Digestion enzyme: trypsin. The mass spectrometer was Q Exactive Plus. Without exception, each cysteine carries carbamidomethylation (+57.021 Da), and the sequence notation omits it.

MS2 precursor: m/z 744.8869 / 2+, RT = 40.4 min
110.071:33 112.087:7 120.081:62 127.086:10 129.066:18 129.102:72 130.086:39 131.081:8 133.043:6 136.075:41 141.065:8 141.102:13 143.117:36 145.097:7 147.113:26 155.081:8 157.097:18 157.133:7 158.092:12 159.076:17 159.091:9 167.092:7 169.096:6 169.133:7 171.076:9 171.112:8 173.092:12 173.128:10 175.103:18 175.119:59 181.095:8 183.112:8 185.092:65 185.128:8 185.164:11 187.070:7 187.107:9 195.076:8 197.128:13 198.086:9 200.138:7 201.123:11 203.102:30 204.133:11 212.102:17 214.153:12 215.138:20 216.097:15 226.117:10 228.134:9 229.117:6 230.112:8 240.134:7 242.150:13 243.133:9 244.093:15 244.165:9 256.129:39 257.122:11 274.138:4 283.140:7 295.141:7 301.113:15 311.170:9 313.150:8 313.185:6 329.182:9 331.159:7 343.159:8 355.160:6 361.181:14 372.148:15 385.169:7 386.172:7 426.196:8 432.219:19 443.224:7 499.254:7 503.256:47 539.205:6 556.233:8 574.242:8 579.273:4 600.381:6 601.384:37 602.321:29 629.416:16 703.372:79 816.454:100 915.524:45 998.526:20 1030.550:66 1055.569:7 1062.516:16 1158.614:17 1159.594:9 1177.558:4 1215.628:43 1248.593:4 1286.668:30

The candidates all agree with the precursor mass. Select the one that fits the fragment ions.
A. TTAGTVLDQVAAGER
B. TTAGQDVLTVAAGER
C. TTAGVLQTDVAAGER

Candidate B, TTAGQDVLTVAAGER.

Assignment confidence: high
Peak annotations:
- 816.454: y8
- 703.372: y7
- 1030.550: y10
- 185.092: b2-H2O
- 175.119: y1
- 503.256: y5
- 915.524: y9
- 1215.628: y12
- 256.129: b3-H2O
- 143.117: int. VA-CO
- 1286.668: y13
- 203.102: b2
- 602.321: y6
- 215.138: int. LT
- 432.219: y4
- 129.066: int. AG
- 1158.614: y11
- 159.076: int. GE-CO
- 212.102: int. TAG-H2O
- 301.113: int. GQD
- 372.148: int. AGQD
- 244.093: int. QD
- 216.097: int. QD-CO
- 361.181: y3
- 197.128: int. LT-H2O
- 242.150: int. VAA
- 173.092: int. TA
- 158.092: y1-NH3
- 201.123: int. TV
- 257.122: int. AGQ
- 173.128: int. TV-CO
- 230.112: int. TAG
- 155.081: int. TA-H2O
- 183.112: int. TV-H2O
- 574.242: b6
- 171.112: int. VA
- 343.159: int. QDV
- 556.233: b6-H2O
- 313.150: b4-H2O
- 331.159: b4
- 187.070: int. GE
- 112.087: Imm-R-NH3
- 145.097: int. TA-CO
- 274.138: b3